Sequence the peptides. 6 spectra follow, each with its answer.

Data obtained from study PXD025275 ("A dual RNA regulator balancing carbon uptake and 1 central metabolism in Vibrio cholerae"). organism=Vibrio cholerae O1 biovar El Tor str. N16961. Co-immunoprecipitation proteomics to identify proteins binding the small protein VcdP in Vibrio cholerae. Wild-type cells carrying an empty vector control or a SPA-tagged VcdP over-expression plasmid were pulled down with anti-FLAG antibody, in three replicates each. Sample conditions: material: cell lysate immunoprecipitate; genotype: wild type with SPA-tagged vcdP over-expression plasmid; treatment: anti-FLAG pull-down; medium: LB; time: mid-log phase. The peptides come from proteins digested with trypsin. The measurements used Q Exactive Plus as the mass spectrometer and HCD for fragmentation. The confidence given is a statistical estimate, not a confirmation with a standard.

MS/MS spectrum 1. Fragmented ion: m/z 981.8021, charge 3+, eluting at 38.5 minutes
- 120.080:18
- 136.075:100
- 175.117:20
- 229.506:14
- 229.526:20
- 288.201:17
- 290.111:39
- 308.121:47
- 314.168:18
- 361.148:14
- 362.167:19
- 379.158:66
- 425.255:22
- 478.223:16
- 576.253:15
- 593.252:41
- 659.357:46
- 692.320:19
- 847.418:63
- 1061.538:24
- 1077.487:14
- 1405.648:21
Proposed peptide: GSYAVDVVFDVANNSGSEATLGMYAHLR (confidence 0.90)
Precursor error: -0.8 ppm | Matched intensity: 88% | Bond coverage: 11 of 27 | Protein's organism: Vibrio cholerae
Peaks accounted for:
- 120.080:18 immonium F
- 136.075:100 immonium Y
- 175.117:20 y1
- 229.506:14 n/a
- 229.526:20 n/a
- 288.201:17 y2
- 290.111:39 b3-H2O
- 308.121:47 b3
- 314.168:18 int. VDV
- 361.148:14 b4-H2O
- 362.167:19 int. VFD
- 379.158:66 b4
- 425.255:22 y3
- 478.223:16 b5
- 576.253:15 n/a
- 593.252:41 b6
- 659.357:46 y5
- 692.320:19 b7
- 847.418:63 y7
- 1061.538:24 y9
- 1077.487:14 n/a
- 1405.648:21 n/a

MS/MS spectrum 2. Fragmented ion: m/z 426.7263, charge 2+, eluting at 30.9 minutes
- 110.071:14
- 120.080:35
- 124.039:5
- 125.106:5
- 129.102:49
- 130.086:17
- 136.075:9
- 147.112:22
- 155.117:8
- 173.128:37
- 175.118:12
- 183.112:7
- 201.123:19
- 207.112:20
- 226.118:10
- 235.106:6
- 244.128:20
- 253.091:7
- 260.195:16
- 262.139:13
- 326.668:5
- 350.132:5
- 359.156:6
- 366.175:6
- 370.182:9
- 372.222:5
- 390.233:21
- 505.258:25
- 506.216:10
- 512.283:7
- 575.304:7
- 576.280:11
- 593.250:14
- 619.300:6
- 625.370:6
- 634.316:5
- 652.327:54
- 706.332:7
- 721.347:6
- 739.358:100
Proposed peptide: LSFDKDK (confidence 0.99)
Precursor error: -1.0 ppm | Matched intensity: 76% | Bond coverage: 6 of 6 | Protein's organism: Vibrio cholerae
Peaks accounted for:
- 110.071:14 n/a
- 120.080:35 immonium F
- 124.039:5 n/a
- 125.106:5 n/a
- 129.102:49 y1-H2O
- 130.086:17 y1-NH3
- 136.075:9 n/a
- 147.112:22 y1
- 155.117:8 n/a
- 173.128:37 a2
- 175.118:12 n/a
- 183.112:7 b2-H2O
- 201.123:19 b2
- 207.112:20 int. SF-CO
- 226.118:10 n/a
- 235.106:6 int. SF
- 244.128:20 y2-H2O
- 253.091:7 n/a
- 260.195:16 n/a
- 262.139:13 y2
- 326.668:5 y5(2+)
- 350.132:5 int. SFD
- 359.156:6 int. DKD
- 366.175:6 n/a
- 370.182:9 y6(2+)
- 372.222:5 y3-H2O
- 390.233:21 y3
- 505.258:25 y4
- 506.216:10 n/a
- 512.283:7 n/a
- 575.304:7 n/a
- 576.280:11 n/a
- 593.250:14 n/a
- 619.300:6 n/a
- 625.370:6 n/a
- 634.316:5 y5-H2O
- 652.327:54 y5
- 706.332:7 b6
- 721.347:6 y6-H2O
- 739.358:100 y6

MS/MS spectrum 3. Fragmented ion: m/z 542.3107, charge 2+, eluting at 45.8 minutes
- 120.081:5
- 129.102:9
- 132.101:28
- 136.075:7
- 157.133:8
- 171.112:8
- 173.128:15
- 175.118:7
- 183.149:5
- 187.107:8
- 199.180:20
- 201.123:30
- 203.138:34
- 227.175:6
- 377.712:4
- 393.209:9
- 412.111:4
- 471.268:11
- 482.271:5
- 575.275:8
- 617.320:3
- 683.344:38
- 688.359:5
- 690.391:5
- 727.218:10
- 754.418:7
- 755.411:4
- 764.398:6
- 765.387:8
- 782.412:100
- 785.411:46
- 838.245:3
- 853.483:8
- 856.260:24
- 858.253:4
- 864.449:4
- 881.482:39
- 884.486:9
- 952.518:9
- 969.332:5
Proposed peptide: KGPQASNVVAL (confidence 0.99)
Precursor error: -1.4 ppm | Matched intensity: 52% | Bond coverage: 5 of 10 | Protein's organism: Vibrio cholerae
Peaks accounted for:
- 120.081:5 n/a
- 129.102:9 n/a
- 132.101:28 y1
- 136.075:7 n/a
- 157.133:8 n/a
- 171.112:8 int. VA
- 173.128:15 n/a
- 175.118:7 n/a
- 183.149:5 n/a
- 187.107:8 n/a
- 199.180:20 n/a
- 201.123:30 n/a
- 203.138:34 y2
- 227.175:6 n/a
- 377.712:4 n/a
- 393.209:9 n/a
- 412.111:4 n/a
- 471.268:11 n/a
- 482.271:5 b5
- 575.275:8 n/a
- 617.320:3 n/a
- 683.344:38 b7
- 688.359:5 n/a
- 690.391:5 n/a
- 727.218:10 n/a
- 754.418:7 a8
- 755.411:4 n/a
- 764.398:6 b8-H2O
- 765.387:8 b8-NH3
- 782.412:100 b8
- 785.411:46 n/a
- 838.245:3 n/a
- 853.483:8 a9
- 856.260:24 n/a
- 858.253:4 n/a
- 864.449:4 b9-NH3
- 881.482:39 b9
- 884.486:9 n/a
- 952.518:9 b10
- 969.332:5 n/a

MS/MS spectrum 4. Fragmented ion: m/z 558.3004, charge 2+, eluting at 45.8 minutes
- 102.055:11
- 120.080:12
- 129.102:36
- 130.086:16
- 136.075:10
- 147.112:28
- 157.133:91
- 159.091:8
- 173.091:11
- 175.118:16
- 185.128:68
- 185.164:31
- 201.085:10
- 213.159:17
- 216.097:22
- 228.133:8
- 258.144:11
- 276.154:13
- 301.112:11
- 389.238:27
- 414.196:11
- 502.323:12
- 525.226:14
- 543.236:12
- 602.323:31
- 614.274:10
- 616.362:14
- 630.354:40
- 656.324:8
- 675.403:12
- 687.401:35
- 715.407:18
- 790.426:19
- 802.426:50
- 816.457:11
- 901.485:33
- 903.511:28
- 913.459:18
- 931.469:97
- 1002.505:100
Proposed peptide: IAEDANLLEK (confidence 0.99)
Precursor error: -0.7 ppm | Matched intensity: 67% | Bond coverage: 9 of 9 | Protein's organism: Vibrio cholerae
Peaks accounted for:
- 102.055:11 immonium E
- 120.080:12 n/a
- 129.102:36 y1-H2O
- 130.086:16 y1-NH3
- 136.075:10 n/a
- 147.112:28 y1
- 157.133:91 a2
- 159.091:8 n/a
- 173.091:11 int. AE-CO
- 175.118:16 n/a
- 185.128:68 b2
- 185.164:31 n/a
- 201.085:10 int. AE
- 213.159:17 n/a
- 216.097:22 n/a
- 228.133:8 int. NL
- 258.144:11 y2-H2O
- 276.154:13 y2
- 301.112:11 int. DAN
- 389.238:27 y3
- 414.196:11 int. DANL
- 502.323:12 y4
- 525.226:14 n/a
- 543.236:12 n/a
- 602.323:31 n/a
- 614.274:10 b6
- 616.362:14 y5
- 630.354:40 n/a
- 656.324:8 n/a
- 675.403:12 n/a
- 687.401:35 y6
- 715.407:18 n/a
- 790.426:19 n/a
- 802.426:50 y7
- 816.457:11 n/a
- 901.485:33 n/a
- 903.511:28 n/a
- 913.459:18 y8-H2O
- 931.469:97 y8
- 1002.505:100 y9

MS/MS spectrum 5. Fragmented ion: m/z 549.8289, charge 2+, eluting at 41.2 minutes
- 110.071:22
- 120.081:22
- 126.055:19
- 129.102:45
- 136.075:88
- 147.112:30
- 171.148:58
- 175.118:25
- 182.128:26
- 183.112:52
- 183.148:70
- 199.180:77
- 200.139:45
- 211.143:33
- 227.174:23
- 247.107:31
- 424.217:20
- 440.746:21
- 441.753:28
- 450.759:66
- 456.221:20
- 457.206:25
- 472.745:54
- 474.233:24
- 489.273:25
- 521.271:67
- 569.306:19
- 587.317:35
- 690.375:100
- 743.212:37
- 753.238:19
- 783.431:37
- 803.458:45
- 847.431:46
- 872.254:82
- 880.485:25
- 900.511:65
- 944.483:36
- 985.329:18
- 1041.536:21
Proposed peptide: VVPLTNTQVK (confidence 0.90)
Precursor error: -1.1 ppm | Matched intensity: 27% | Bond coverage: 4 of 9 | Protein's organism: Vibrio cholerae
Peaks accounted for:
- 110.071:22 n/a
- 120.081:22 n/a
- 126.055:19 n/a
- 129.102:45 y1-H2O
- 136.075:88 n/a
- 147.112:30 y1
- 171.148:58 a2
- 175.118:25 n/a
- 182.128:26 n/a
- 183.112:52 n/a
- 183.148:70 n/a
- 199.180:77 n/a
- 200.139:45 n/a
- 211.143:33 n/a
- 227.174:23 n/a
- 247.107:31 n/a
- 424.217:20 n/a
- 440.746:21 n/a
- 441.753:28 y8-H2O(2+)
- 450.759:66 y8(2+)
- 456.221:20 n/a
- 457.206:25 n/a
- 472.745:54 n/a
- 474.233:24 n/a
- 489.273:25 n/a
- 521.271:67 n/a
- 569.306:19 n/a
- 587.317:35 n/a
- 690.375:100 y6
- 743.212:37 n/a
- 753.238:19 n/a
- 783.431:37 n/a
- 803.458:45 y7
- 847.431:46 n/a
- 872.254:82 n/a
- 880.485:25 n/a
- 900.511:65 y8
- 944.483:36 n/a
- 985.329:18 n/a
- 1041.536:21 n/a

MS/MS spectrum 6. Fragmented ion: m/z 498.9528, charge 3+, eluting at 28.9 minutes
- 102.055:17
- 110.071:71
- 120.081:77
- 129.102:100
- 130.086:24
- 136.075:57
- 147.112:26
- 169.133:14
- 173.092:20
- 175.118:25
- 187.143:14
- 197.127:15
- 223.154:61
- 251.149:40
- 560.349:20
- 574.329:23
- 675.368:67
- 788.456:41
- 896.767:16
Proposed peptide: HLPVLM[+15.9949]ITAEAKR (confidence 0.99)
Precursor error: -1.5 ppm | Matched intensity: 57% | Bond coverage: 6 of 12 | Protein's organism: Vibrio cholerae
Peaks accounted for:
- 102.055:17 immonium E
- 110.071:71 immonium H
- 120.081:77 n/a
- 129.102:100 n/a
- 130.086:24 n/a
- 136.075:57 n/a
- 147.112:26 n/a
- 169.133:14 int. PV-CO
- 173.092:20 int. TA
- 175.118:25 y1
- 187.143:14 n/a
- 197.127:15 int. PV
- 223.154:61 a2
- 251.149:40 b2
- 560.349:20 b5
- 574.329:23 y5
- 675.368:67 y6
- 788.456:41 y7
- 896.767:16 n/a